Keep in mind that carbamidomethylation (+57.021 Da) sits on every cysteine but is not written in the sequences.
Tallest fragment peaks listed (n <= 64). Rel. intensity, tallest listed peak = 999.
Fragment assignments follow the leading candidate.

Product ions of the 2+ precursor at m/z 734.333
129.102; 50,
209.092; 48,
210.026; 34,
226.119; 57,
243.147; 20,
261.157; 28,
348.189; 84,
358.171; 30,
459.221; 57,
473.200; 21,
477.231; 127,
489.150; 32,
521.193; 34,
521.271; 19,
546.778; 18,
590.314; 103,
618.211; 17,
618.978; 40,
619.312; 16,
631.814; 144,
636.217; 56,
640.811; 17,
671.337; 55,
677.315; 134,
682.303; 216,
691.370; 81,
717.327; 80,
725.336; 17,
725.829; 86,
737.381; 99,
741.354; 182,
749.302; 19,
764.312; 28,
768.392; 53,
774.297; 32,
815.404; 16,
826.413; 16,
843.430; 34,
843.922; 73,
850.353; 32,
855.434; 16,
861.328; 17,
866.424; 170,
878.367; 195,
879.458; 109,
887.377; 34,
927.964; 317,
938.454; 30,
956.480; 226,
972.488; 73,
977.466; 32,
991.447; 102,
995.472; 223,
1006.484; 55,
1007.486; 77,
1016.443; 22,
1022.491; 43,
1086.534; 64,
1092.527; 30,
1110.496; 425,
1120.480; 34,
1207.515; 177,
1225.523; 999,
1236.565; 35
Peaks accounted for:
y2 +NK: 261.16
y3 +S: 348.19
y4 +E: 477.23
y5 +I: 590.31
y6 +F: 737.38
y7 +E: 866.42
y8 +E: 995.47
y9 +D: 1110.50
y10 +D: 1225.52
y11 2+ +K: 677.32
b2 +NK: 243.15
b3 +D: 358.17
b4 +D: 473.20
b8: 991.45
b9 +E: 1120.48
b10 +S: 1207.52
y1-H2O: 129.10
y4-H2O: 459.22
y8-H2O: 977.47
b2-NH3: 226.12
b7-NH3: 861.33
p-H2O 2+: 725.34
p-NH3 2+: 725.83
int(DDEE): 489.15
int(DEEF): 521.19
Rank 1: NKDDEEFIESNK (confidence 99%)
Mods: none
Formula: C61H94N16O26
Monoisotopic mass: 1466.6525 Da
Share of listed intensity explained: 54%
Bonds covered: 10 of 11
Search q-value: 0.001
Taxon: Homo sapiens
Measured neutral mass: 1466.651 Da
Termini: one end was not made by the enzyme

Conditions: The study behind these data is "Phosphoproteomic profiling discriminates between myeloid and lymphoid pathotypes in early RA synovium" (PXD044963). This sample is of Homo sapiens origin. Recorded for this sample: material: synovial tissue biopsy; clinical group: rheumatoid arthritis, lymphoid pathotype; treatment: none (treatment-naive); extract: total proteome. Proteolysis was carried out with trypsin. Acquisition instrument: Q Exactive.